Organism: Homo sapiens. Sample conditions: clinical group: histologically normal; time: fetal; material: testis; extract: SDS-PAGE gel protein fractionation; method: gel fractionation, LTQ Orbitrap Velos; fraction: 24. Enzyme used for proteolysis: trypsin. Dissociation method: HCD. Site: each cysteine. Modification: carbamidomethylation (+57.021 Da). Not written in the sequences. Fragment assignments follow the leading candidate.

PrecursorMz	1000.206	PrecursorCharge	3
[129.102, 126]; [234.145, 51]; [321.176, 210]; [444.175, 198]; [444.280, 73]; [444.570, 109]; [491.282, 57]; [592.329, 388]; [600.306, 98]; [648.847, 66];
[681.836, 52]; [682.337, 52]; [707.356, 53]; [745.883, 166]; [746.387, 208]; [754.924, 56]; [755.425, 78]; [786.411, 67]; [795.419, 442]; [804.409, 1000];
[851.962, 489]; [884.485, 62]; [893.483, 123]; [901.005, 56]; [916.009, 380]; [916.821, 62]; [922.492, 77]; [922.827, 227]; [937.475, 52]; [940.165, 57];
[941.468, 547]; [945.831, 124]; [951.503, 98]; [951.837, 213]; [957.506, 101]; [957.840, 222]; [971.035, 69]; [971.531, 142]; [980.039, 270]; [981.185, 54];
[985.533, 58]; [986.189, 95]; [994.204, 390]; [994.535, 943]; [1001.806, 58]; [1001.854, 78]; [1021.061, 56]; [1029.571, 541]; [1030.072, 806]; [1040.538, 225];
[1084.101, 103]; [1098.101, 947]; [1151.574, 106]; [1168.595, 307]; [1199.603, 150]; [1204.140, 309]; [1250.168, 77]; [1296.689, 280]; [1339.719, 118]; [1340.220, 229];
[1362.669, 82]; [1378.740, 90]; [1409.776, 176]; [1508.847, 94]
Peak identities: y2 +SK = 234.15, y3 +S = 321.18, y5 +GI = 491.28, y6 +T = 592.33, y7 +D = 707.36, y8 +P = 804.41, y9 +H = 941.47, y10 +V = 1040.54, y11 +Q = 1168.60, y12 +K = 1296.69, y12++ = 648.85, y13 +L = 1409.78, y14 +V = 1508.85, y14++ = 754.92, b8 = 937.48, b10 +YV = 1199.60, b10++ = 600.31, b11 +Y = 1362.67, b11++ = 681.84, b12++ +K = 745.88, b13++ +V = 795.42, b14++ +L = 851.96, b15++ +K = 916.01, b16++ +Q = 980.04, b17++ +V = 1029.57, b18++ +H = 1098.10, b20++ +PD = 1204.14, b23++ +TGI = 1339.72, y1-H2O = 129.10, y11-NH3 = 1151.57, b16-H2O++ = 971.04, b16-NH3++ = 971.53, b17-NH3++ = 1021.06, precursor-H2O+++ = 994.20, precursor-NH3+++ = 994.54, b11++ isotope = 682.34, b12++ isotope = 746.39, y14++ isotope = 755.43, b17++ isotope = 1030.07, b23++ isotope = 1340.22
ID: SRKESYSVYVYKVLKQVHPDTGISSK
P(correct): 99%
Calculated mass: 2997.5924 Da
Backbone bonds with an ion: 15 of 25
Observed mass: 2997.596 Da
Order not fixed by the main ion series: S1-V8, Y9-V10, G22-I23, S25-K26